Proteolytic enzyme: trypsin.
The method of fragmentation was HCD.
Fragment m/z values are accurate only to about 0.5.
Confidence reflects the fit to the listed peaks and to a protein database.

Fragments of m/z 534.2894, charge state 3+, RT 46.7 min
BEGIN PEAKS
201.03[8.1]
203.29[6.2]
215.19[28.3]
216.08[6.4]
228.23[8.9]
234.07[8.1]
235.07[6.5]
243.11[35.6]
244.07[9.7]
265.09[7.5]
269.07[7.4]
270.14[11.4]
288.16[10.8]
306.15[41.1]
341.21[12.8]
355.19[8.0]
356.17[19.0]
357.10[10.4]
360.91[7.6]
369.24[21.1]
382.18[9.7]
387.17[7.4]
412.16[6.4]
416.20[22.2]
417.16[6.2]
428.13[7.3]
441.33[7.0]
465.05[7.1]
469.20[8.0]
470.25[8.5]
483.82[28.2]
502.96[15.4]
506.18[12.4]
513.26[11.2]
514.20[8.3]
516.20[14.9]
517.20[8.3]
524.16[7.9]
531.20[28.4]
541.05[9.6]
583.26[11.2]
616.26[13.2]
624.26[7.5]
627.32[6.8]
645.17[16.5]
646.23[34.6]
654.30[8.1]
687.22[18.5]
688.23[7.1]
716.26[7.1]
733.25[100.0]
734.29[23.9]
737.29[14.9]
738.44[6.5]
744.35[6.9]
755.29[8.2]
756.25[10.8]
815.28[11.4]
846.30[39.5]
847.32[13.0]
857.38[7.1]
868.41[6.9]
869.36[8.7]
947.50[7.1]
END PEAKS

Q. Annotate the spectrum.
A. 288.16 (y(2)+), 416.20 (y(3)+), 531.20 (y(4)+), 646.23 (y(5)+), 733.25 (y(6)+), 846.30 (y(7)+), 947.50 (y(8)+), 744.35 (y(13)++), 243.11 (b(2)+), 356.17 (b(3)+), 469.20 (b(4)+), 583.26 (b(5)+), 654.30 (b(6)+), 755.29 (b(7)+), 868.41 (b(8)+), 270.14 (y(2)-H2O+), 716.26 (y(6)-NH3+), 737.29 (b(7)-H2O+), 369.24 (b(7)-H2O++), 417.16 (y(3)+ M+1), 734.29 (y(6)+ M+1), 738.44 (b(7)-H2O+ M+1), 847.32 (y(7)+ M+1)

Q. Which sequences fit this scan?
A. IEILNATLSDDQLR
Match confidence: high

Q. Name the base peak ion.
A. m/z 733.25 is assigned as y(6)+, that is, the last 6 residues (SDDQLR), charge 1+.